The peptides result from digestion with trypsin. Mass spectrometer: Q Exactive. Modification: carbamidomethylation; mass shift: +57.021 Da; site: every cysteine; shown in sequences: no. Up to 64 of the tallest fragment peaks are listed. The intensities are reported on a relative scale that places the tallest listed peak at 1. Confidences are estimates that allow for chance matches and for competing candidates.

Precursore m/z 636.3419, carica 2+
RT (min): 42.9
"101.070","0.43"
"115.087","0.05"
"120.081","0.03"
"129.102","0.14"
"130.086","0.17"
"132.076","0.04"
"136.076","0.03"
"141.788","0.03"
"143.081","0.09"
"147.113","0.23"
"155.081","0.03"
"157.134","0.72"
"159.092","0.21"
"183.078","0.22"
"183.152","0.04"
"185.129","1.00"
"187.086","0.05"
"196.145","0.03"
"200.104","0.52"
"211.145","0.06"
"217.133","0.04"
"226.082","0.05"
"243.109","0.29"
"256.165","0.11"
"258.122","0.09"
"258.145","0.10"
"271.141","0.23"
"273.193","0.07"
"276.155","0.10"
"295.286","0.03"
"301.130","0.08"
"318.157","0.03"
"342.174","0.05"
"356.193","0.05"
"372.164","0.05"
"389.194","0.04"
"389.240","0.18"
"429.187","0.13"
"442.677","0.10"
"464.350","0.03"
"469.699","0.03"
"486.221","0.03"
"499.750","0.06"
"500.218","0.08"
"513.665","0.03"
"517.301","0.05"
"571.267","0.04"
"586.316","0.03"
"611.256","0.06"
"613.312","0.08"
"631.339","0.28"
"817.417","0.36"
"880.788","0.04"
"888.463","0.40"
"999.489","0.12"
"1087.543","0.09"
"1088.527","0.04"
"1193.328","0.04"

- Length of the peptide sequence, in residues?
  Residues: 11.

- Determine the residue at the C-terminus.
  That is lysine (K).

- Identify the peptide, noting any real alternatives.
  LAAQAWNQIEK (0.99)

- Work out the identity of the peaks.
  147.113 (y1), 276.155 (y2), 389.240 (y3), 517.301 (y4), 631.339 (y5), 817.417 (y6), 888.463 (y7), 1087.543 (y9), 185.129 (b2), 256.165 (b3), 129.102 (y1-H2O), 130.086 (y1-NH3), 258.145 (y2-H2O), 999.489 (y8-NH3), 499.750 (y8-H2O(2+)), 157.134 (a2), 115.087 (int AA-CO), 143.081 (int AA), 200.104 (int AQ), 243.109 (int NQ), 258.122 (int AW), 271.141 (int AAQ), 301.130 (int WN), 342.174 (int AAQA), 356.193 (int NQI), 372.164 (int AWN), 429.187 (int WNQ), 101.070 (immonium Q), 159.092 (immonium W)

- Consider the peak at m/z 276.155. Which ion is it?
  m/z 276.155: y2, the last 2 residues (EK), charge 1+.

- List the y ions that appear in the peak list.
  y1, y2, y3, y4, y5, y6, y7 and y9.

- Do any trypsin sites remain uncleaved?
  Count: 0.

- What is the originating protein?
  Uncharacterized protein (HMPREF9195_00637, A0AA87NS27, Treponema medium), residues 246 to 256.